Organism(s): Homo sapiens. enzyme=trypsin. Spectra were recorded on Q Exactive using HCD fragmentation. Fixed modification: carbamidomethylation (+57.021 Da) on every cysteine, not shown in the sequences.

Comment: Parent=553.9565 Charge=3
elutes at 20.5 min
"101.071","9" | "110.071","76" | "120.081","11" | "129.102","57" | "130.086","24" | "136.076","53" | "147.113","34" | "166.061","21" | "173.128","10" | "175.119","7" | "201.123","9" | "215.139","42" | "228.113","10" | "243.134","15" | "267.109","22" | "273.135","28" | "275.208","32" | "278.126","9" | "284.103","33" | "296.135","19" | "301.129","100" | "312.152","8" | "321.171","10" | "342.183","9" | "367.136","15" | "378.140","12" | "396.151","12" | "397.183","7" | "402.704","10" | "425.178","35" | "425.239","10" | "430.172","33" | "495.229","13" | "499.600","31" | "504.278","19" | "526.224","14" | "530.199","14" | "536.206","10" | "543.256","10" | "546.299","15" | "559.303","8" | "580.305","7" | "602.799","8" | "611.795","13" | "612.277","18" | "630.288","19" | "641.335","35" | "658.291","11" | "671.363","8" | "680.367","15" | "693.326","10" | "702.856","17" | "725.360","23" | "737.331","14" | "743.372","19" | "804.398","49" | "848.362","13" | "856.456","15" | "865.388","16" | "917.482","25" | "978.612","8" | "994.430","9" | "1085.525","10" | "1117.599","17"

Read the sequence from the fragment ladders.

The neutral mass of the precursor (m/z 553.9565, 3+) is 1658.848 Da.

Here is the y series, read from the C-terminus and starting from water plus a proton (19.018):
y1 147.113: +128.095 = K
y2 275.208: +128.095 = K
y4 504.278: +229.070 = a gap consistent with D + N
y5 641.335: +137.057 = H
y6 804.398: +163.063 = Y
y7 917.482: +113.084 = L/I
y9 1117.599: +200.117 = a gap consistent with L/I + S, or T + V
Spacing between the final y ion and MH+: 542.26 = an unassigned stretch

We read the b series from the N-terminus, starting from a proton (1.007):
b2 301.129: +300.122 = a gap consistent with H + Y, or N + W
b3 430.172: +129.043 = E
b4 543.256: +113.084 = L/I
b5 630.288: +87.032 = S
b6 743.372: +113.084 = L/I
b7 856.456: +113.084 = L/I

So far the sequence reads {300.122}ELSLLYH{229.070}KK, with masses in place of the unread parts. Read L as L or I.

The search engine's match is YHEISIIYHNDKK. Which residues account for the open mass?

YH weighs 300.122, for the gap of 300.122.
ND weighs 229.070, for the gap of 229.070.
Peptide mass: 1658.842 Da (calculated).

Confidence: very strong, 99%
Annotation: 147.113 = y_1, 275.208 = y_2, 504.278 = y_4, 641.335 = y_5, 321.171 = y_5(2+), 804.398 = y_6, 402.704 = y_6(2+), 917.482 = y_7, 1117.599 = y_9, 559.303 = y_9(2+), 680.367 = y_11(2+), 499.600 = y_12(3+), 301.129 = b_2, 430.172 = b_3, 543.256 = b_4, 630.288 = b_5, 743.372 = b_6, 856.456 = b_7, 693.326 = b_11(2+), 129.102 = y_1-18, 130.086 = y_1-17, 671.363 = y_11-18(2+), 612.277 = b_5-18, 725.360 = b_6-18, 273.135 = a_2, 173.128 = IS-28 internal, 201.123 = IS internal, 215.139 = EI-28 internal, 243.134 = EI internal, 267.109 = HE internal, 367.136 = HND internal, 495.229 = HNDK internal, 530.199 = YHND internal, 110.071 = immonium H, 136.076 = immonium Y